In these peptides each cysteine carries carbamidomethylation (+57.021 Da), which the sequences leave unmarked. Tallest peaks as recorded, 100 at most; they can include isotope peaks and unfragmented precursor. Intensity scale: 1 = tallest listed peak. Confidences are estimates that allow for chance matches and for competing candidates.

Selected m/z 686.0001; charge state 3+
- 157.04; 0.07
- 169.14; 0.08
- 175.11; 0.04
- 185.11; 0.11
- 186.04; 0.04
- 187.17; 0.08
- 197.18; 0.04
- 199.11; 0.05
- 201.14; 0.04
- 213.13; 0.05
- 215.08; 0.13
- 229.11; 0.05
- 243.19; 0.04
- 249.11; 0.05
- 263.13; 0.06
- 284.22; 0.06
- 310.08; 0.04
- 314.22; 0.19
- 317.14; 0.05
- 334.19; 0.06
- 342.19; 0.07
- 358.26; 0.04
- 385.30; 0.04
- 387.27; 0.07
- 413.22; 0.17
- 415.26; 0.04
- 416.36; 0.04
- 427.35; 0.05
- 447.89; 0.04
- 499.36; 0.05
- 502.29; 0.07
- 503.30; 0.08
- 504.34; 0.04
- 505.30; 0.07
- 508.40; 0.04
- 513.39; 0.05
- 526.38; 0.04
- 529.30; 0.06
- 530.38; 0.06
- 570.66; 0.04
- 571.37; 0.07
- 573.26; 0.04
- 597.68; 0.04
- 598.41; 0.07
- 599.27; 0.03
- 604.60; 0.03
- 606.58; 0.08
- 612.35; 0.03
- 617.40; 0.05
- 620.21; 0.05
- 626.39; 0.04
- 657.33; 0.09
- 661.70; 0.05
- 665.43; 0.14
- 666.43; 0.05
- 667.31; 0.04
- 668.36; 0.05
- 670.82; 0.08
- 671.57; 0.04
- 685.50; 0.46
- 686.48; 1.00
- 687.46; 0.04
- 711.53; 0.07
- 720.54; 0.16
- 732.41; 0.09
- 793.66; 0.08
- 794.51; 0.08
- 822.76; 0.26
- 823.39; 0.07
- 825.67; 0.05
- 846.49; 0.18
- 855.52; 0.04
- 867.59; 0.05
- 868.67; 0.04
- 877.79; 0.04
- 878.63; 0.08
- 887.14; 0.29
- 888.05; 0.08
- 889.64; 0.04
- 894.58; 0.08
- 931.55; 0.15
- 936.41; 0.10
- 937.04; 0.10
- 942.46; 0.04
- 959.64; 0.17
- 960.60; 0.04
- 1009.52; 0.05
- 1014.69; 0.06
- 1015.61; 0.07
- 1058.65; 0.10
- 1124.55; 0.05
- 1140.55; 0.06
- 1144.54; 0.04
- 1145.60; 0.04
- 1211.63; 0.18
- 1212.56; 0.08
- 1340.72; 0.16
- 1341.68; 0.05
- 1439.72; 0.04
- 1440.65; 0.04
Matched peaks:
m/z 175.11: y1
m/z 185.11: b2
m/z 284.22: b3
m/z 385.30: a4
m/z 387.27: y3
m/z 413.22: b4
m/z 502.29: y4
m/z 505.30: y8++
m/z 606.58: y10++
m/z 617.40: b6
m/z 657.33: y17+++
m/z 665.43: y5
m/z 666.43: y5 13C
m/z 670.82: y11++
m/z 720.54: y12++
m/z 822.76: y14++
m/z 887.14: y15++
m/z 894.58: y7
m/z 936.41: y16++
m/z 1009.52: y8
m/z 1124.55: y9
m/z 1144.54: b11-H2O
m/z 1211.63: y10
m/z 1212.56: y10 13C
m/z 1340.72: y11
m/z 1341.68: y11 13C
m/z 1439.72: y12
m/z 1440.65: y12 13C
Peptide: SPVEGFVESDDTKYDVIR, probability 99%
Mods: none
Precursor error: -0.6 ppm
Explained intensity: 32%
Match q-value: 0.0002
Neutral mass: 2054.978 Da
Residues the ladder does not order: G5-F6, T12-K13, V16-I17

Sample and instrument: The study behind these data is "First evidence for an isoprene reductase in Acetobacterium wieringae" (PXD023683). Recorded for this sample: organism: enrichment culture (Acetobacterium wieringae and Comamonas sp.); material: cells; medium: H2/bicarbonate minimal medium; treatment: isoprene; time: 10 days. The enzyme used for digestion was trypsin. Acquired on Orbitrap Fusion Lumos with HCD. Fragment masses are of low resolution, good to about 0.5 m/z.